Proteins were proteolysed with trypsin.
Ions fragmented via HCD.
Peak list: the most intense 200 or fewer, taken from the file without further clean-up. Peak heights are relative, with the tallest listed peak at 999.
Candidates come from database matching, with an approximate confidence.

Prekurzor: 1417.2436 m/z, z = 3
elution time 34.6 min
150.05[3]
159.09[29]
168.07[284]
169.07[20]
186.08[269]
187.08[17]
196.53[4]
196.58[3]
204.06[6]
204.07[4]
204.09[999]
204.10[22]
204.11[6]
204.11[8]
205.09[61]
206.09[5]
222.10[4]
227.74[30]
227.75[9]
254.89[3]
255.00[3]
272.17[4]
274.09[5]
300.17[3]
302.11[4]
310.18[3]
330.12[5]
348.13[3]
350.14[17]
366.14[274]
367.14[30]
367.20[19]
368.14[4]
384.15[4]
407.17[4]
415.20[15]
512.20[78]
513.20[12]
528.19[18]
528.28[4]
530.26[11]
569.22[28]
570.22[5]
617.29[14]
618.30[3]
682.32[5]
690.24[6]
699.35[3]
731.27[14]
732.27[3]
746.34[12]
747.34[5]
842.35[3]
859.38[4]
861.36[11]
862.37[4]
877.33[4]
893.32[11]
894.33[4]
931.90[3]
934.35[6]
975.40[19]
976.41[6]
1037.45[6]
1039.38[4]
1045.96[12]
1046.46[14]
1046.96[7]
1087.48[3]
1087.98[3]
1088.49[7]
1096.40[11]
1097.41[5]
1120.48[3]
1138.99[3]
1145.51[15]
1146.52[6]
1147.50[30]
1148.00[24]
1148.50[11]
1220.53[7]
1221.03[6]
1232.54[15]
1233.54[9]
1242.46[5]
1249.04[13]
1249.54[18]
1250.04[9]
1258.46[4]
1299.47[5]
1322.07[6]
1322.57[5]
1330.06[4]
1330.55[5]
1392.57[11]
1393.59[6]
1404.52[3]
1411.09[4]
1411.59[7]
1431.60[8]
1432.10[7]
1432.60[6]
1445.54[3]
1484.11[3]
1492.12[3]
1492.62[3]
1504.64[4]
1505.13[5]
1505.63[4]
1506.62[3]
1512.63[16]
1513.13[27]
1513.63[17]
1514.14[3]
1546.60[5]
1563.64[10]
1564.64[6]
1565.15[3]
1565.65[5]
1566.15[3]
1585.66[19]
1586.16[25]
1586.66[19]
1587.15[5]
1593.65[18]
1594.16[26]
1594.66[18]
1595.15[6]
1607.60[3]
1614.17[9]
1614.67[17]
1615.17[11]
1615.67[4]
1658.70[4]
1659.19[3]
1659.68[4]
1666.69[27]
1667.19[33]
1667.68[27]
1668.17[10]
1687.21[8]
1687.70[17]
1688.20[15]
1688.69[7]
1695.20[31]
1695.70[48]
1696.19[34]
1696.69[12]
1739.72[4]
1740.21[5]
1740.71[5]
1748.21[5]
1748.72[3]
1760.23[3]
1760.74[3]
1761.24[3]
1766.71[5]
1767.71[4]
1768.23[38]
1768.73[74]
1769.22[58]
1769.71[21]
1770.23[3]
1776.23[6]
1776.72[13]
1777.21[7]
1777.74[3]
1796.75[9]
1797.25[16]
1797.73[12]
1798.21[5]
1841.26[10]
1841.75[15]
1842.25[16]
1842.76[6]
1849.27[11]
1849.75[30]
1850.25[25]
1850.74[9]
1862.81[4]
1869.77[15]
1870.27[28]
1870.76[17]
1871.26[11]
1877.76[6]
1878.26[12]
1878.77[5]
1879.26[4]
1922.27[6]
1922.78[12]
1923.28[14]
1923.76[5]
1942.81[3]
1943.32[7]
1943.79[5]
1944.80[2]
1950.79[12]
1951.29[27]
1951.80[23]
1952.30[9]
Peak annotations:
y3 367.20
y4 530.26
y5 617.29
y6 746.34
y7 861.36
y8 975.40
y10 1145.51
y11 1232.54
y12 1392.57
y14 1563.64
b3 415.20
HexNAc-2H2O 168.07
HexNAc-H2O 186.08
HexNAc 204.09
HexHexNAc 366.14
HexHexNAcFuc 512.20
Hex2HexNAc 528.19
Y0^2 1045.96
Y1^2 1147.50
Y2^2 1249.04
WL-CO internal 272.17
WL internal 300.17
DW internal 302.11
immonium W 159.09
HexNAc-2H2O+i 169.07
HexNAc-H2O+i 187.08
HexHexNAc+i 367.14
HexHexNAc+2i 368.14
HexHexNAcFuc+i 513.20
y5+i 618.30
y6+i 747.34
y7+i 862.37
y8+i 976.41
Y0^2+i 1046.46
Y0^2+2i 1046.96
y10+i 1146.52
Y1^2+i 1148.00
Y1^2+2i 1148.50
y11+i 1233.54
Y2^2+i 1249.54
Y2^2+2i 1250.04
y14+i 1564.64
y14+2i 1565.65
Potential peptides: {"LDWLGNC(+57.02)SGLNDESYGYK with an N-glycan of about 2159 Da, composition not settled": 0.90}